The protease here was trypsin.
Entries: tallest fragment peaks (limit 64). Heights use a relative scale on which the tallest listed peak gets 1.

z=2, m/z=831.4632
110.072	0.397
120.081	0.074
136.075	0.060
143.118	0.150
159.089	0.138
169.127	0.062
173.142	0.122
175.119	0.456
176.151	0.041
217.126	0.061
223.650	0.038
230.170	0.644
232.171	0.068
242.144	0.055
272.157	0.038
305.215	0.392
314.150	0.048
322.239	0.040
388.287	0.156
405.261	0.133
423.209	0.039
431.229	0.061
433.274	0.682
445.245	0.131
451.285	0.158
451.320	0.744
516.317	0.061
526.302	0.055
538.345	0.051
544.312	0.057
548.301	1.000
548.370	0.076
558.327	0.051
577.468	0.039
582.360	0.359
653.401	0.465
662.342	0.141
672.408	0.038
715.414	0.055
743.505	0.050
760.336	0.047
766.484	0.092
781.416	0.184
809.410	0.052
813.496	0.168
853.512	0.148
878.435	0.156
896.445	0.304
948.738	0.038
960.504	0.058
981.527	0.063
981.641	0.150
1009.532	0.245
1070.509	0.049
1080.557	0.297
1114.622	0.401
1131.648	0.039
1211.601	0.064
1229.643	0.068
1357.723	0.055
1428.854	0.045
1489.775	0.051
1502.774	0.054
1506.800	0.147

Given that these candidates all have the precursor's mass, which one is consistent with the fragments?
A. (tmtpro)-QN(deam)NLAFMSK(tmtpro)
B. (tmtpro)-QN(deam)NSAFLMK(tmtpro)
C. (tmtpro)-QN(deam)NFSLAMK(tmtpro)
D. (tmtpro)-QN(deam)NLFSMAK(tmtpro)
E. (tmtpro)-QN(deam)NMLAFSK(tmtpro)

The answer is C. Match counts for b and y ions: 8 for A, 9 for B, 15 for C, 9 for D and 8 for E.

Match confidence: confident, 99%
Annotation: 120.081 immonium F | 305.215 tag ion | 433.274 b1 | 451.320 y1 | 548.301 b2 | 582.360 y2 | 653.401 y3 | 662.342 b3 | 766.484 y4 | 781.416 a4 | 809.410 b4 | 853.512 y5 | 878.435 b5-H2O | 896.445 b5 | 981.527 a6 | 1009.532 b6 | 1080.557 b7 | 1114.622 y7 | 1211.601 b8 | 1229.643 y8